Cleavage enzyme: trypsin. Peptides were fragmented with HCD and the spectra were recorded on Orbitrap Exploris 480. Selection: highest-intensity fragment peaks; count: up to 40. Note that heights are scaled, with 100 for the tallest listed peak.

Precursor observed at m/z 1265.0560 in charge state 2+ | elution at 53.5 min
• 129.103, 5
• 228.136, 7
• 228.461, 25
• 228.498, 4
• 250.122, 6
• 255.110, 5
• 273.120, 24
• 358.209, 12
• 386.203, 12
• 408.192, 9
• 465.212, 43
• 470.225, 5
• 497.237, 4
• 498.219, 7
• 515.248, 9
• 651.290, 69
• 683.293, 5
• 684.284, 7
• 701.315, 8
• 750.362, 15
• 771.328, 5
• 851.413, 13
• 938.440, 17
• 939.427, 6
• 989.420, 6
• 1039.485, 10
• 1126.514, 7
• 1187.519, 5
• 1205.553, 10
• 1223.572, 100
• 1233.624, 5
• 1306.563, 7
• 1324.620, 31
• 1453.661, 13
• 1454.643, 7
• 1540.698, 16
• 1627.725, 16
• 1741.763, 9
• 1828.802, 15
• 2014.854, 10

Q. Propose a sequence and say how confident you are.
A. ASNLEGESNSSETPSTSTVWGGTCK - firm

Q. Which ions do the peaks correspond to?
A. 1223.572 (y12+) | 651.290 (y6+) | 465.212 (y5+) | 1324.620 (y13+) | 273.120 (b3+) | 938.440 (y9+) | 1627.725 (y16+) | 1540.698 (y15+) | 1828.802 (y18+) | 750.362 (y7+) | 851.413 (y8+) | 1453.661 (y14+) | 386.203 (b4+) | 358.209 (a4+) | 1205.553 (y12-H2O+) | 1039.485 (y10+) | 2014.854 (y20+) | 515.248 (b5+) | 408.192 (y4+) | 1741.763 (y17+) | 701.315 (b7+) | 684.284 (b7-NH3+) | 498.219 (b5-NH3+) | 228.136 (int NL) | 1126.514 (y11+) | 989.420 (b10+) | 250.122 (y2+) | 129.103 (y1-H2O+) | 255.110 (b3-H2O+) | 683.293 (b7-H2O+) | 497.237 (b5-H2O+)

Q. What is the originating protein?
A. S1 RNA-binding domain-containing protein 1 (SRBD1, Q8N5C6), residues 142 to 166.